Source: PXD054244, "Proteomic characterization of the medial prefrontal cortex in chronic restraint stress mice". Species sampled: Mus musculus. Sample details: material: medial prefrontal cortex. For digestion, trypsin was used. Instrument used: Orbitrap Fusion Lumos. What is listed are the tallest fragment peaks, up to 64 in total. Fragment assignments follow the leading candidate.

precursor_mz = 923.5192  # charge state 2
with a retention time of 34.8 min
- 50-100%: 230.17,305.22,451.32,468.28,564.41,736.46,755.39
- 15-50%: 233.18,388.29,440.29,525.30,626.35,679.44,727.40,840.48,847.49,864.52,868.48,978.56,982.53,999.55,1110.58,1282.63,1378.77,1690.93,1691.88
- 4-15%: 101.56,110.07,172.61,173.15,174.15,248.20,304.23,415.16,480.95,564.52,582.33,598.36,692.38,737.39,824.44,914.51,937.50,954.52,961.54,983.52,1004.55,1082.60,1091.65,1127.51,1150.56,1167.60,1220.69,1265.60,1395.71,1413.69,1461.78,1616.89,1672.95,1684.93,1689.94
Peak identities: b4 755.39, y2 564.41, y1 451.32, b1 468.28, cleaved tag 305.22, y4 736.46, a1 440.29, b6 982.53, b9 1282.63, b5 868.48, b3 626.35, a4 727.40, b2 525.30, y5 864.52, y6 978.56, y3 679.44, b7 1110.58, y10 1378.77, y5-NH3 847.49, a5 840.48, a3 598.36, b8 1167.60, y7 1091.65, b10 1395.71, y6-NH3 961.54, a6 954.52, internal NQGD 415.16, b9-NH3 1265.60, b8-NH3 1150.56, prec-H2O^2+ 914.51, y8 1220.69
Proposed peptide: [TMTpro]-YGTELNQGDLK[TMTpro]
Posterior probability: 99%
Elemental formula: C69[13C]14H134N16[15N]4O26 | Calculated monoisotopic mass: 1845.0129 Da | Share of listed intensity explained: 73% | Measured neutral mass: 1845.024 Da | Residues the ladder does not order: none